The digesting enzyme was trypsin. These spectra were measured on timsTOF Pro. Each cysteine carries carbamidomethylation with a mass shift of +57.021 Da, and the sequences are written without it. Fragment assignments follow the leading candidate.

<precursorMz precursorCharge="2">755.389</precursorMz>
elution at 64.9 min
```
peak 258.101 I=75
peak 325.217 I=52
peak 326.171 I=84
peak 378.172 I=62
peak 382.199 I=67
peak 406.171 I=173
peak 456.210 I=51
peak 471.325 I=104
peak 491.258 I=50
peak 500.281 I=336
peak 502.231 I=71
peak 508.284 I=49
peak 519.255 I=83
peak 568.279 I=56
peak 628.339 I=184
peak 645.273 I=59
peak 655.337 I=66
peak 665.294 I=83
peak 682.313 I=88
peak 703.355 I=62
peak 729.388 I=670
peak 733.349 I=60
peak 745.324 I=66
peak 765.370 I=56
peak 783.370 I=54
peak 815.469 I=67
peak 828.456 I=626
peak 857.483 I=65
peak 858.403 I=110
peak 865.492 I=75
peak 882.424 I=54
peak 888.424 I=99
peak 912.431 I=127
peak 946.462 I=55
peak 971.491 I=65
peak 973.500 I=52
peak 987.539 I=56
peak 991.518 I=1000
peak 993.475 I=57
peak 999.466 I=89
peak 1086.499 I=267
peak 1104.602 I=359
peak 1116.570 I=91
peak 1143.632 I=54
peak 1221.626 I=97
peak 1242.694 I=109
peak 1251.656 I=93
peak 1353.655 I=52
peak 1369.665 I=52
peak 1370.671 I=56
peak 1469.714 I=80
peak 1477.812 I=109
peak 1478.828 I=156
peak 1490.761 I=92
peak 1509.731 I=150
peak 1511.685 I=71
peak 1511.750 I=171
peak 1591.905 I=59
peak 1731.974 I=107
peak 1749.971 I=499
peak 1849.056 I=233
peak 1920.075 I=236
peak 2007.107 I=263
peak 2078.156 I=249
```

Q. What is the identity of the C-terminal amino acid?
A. Arginine, symbol R.

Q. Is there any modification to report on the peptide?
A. No reportable modification.

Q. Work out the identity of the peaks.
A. 991.52 is y8, 729.39 is y6, 828.46 is y7, 1104.60 is y9, 500.28 is y4, 628.34 is y5, 406.17 is b4, 682.31 is b6, 326.17 is internal PLD, 519.26 is b5, 665.29 is b6-NH3, 502.23 is b5-NH3, 973.50 is y8-H2O, 491.26 is a5

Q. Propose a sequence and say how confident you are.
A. NSGFLYVTQPLDR
Confidence: firm
Probably mixed in: GEASAVGTIHVVESIDDIPVKK, 3+, precursor 755.41. Ions: 471.33 is y4, 1242.69 is y11, 1591.91 is y14, 1749.97 is y16, 1920.08 is y18, 2007.11 is y19, 2078.16 is y20